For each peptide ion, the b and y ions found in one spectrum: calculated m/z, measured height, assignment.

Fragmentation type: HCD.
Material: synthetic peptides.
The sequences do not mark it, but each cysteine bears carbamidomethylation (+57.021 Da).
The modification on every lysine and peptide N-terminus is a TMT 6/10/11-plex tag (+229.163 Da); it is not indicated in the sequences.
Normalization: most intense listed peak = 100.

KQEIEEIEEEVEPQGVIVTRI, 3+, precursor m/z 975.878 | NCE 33
288.203 3 y2
358.247 2 b2²⁺
389.251 7 y3
422.768 12 b3²⁺
479.310 11 b4²⁺
488.319 11 y4
491.806 19 y9²⁺
543.832 20 b5²⁺
556.327 1 y10²⁺
587.428 3 b1
601.403 14 y5
608.353 64 b6²⁺
664.895 39 b7²⁺
700.472 3 y6
729.416 52 b8²⁺
757.493 14 y7
793.938 49 b9²⁺
858.459 100 b10²⁺
885.552 5 y8
907.993 37 b11²⁺
957.613 3 b4
972.514 48 b12²⁺
982.604 82 y9
1085.070 1 b14²⁺
1086.656 3 b5
1111.647 25 y10
1163.115 2 b16²⁺
1210.715 13 y11
1215.698 5 b6
1219.657 1 b17²⁺
1328.783 3 b7
1339.758 6 y12
1457.825 2 b8
1468.801 4 y13
1597.843 4 y14
1710.927 1 y15
1944.021 1 b12

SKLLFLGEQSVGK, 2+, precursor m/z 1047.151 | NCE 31
317.202 6 b1
376.276 61 y1
433.297 100 y2
532.366 29 y3
619.398 39 y4
674.460 35 b2
737.955 11 b9²⁺
747.456 35 y5
781.471 16 b10²⁺
787.544 44 b3
831.006 13 b11²⁺
859.516 7 b12²⁺
876.499 15 y6
889.053 24 y12²⁺
900.628 72 b4
933.520 91 y7
1160.781 67 b6
1193.673 68 y9
1217.802 14 b7
1306.757 37 y10
1346.845 36 b8
1419.841 20 y11
1474.903 18 b9
1561.935 18 b10
1661.004 26 b11
1718.025 8 b12

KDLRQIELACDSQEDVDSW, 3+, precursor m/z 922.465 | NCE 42
205.097 100 y1
292.129 56 y2
351.731 44 b2²⁺
408.273 2 b3²⁺
486.324 28 b4²⁺
550.353 16 b5²⁺
587.428 21 b1
606.895 12 b6²⁺
671.416 98 b7²⁺
702.455 91 b2
727.958 42 b8²⁺
763.477 40 b9²⁺
815.539 5 b3
843.492 9 b10²⁺
901.006 60 b11²⁺
944.522 9 b12²⁺
971.640 2 b4
1008.551 5 b13²⁺
1073.072 2 b14²⁺
1130.586 7 b15²⁺
1341.825 5 b7

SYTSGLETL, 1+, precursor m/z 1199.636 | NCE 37
132.102 2 y1
233.150 4 y2
317.202 97 b1
480.266 80 b2
581.313 66 b3
668.345 49 b4
725.367 100 b5
838.451 45 b6
967.493 36 b7
1068.541 8 b8

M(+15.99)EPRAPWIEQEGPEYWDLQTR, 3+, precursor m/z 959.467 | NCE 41
175.119 40 y1
276.167 12 y2
377.206 4 b1
380.205 4 b4²⁺
404.225 10 y3
506.248 7 b2
517.309 100 y4
557.289 2 b7²⁺
632.336 20 y5
742.382 3 b10²⁺
818.416 11 y6
835.414 2 b12²⁺
948.462 2 b14²⁺
981.479 15 y7
1110.521 4 y8
1186.077 10 y19²⁺
1207.574 7 y9
1264.596 12 y10
1393.638 2 y11
1521.697 1 y12

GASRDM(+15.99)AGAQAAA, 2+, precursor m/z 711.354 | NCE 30
161.092 7 y2
287.192 14 b1
358.229 7 b2
531.764 7 b9²⁺
595.793 64 b10²⁺
631.311 93 b11²⁺
666.830 100 b12²⁺
716.389 36 b5

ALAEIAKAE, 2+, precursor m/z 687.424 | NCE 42
301.207 95 b1
414.291 56 b2
485.328 54 b3
576.355 22 y3
578.379 21 b7²⁺
614.371 100 b4
647.393 33 y4
727.455 34 b5
760.477 17 y5
798.492 25 b6
889.519 9 y6
960.556 9 y7